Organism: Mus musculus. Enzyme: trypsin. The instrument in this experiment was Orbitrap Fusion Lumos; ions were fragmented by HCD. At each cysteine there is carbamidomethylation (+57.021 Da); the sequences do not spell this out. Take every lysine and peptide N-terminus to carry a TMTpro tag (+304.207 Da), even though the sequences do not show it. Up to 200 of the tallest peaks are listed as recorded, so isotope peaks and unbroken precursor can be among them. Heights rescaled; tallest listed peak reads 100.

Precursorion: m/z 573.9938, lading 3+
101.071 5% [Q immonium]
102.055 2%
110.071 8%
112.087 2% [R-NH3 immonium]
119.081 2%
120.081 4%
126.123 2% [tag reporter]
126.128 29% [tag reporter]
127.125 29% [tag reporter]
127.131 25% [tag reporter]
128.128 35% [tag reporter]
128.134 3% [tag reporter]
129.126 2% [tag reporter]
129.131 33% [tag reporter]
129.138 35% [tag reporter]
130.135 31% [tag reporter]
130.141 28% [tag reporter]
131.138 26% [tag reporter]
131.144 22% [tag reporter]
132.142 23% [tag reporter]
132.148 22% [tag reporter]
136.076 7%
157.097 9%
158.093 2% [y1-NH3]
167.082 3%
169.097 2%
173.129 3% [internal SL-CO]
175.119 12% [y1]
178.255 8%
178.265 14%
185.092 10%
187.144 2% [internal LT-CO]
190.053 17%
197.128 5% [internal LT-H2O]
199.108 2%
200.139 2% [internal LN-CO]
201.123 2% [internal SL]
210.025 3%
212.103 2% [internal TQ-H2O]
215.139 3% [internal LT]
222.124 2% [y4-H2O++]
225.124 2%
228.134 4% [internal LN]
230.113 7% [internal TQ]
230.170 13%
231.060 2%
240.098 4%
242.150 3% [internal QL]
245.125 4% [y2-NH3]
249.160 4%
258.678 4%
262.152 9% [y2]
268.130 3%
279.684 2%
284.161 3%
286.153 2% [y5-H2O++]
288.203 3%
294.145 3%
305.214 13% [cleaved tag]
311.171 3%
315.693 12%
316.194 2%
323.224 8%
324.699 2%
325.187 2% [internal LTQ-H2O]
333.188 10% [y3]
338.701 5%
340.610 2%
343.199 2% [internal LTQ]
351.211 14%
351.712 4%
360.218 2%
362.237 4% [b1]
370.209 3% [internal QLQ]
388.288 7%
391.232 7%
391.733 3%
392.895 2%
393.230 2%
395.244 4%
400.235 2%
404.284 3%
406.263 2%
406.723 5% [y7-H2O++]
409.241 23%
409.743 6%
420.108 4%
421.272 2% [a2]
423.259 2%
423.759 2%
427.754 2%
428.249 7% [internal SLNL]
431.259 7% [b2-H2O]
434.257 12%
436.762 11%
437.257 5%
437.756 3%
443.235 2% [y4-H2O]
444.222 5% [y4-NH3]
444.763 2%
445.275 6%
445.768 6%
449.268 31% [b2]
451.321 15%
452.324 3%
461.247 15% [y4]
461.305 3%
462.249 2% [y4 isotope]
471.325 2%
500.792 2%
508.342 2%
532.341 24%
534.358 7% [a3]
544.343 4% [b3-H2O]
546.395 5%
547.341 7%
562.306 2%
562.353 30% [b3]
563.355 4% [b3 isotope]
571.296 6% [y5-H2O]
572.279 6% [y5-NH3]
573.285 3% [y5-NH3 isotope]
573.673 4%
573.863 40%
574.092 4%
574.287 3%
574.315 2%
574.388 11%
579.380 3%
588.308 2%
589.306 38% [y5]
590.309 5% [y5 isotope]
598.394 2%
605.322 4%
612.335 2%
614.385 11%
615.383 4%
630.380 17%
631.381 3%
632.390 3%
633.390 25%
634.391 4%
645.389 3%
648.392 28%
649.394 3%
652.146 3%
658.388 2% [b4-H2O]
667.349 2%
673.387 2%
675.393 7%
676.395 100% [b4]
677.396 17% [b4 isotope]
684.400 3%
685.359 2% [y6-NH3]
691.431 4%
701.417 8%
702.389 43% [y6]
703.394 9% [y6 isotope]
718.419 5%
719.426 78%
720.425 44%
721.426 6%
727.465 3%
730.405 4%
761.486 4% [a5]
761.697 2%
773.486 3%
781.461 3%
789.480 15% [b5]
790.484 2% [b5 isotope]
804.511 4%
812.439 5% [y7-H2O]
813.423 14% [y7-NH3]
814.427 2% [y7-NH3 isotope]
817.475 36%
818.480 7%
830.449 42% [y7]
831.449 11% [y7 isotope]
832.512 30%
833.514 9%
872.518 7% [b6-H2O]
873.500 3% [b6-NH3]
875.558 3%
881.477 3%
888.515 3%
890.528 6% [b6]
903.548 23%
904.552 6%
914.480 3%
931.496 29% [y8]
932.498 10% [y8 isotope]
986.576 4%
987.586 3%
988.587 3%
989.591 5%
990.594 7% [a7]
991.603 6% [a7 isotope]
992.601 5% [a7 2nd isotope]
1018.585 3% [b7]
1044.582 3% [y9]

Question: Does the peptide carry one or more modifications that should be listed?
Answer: No, there is none to report.

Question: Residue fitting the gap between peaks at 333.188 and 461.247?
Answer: Peak-to-peak difference 128.059; matches glutamine (Q), residue mass 128.059.

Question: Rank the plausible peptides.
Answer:
1. GSLNLTQLQQASR (confident, 99%)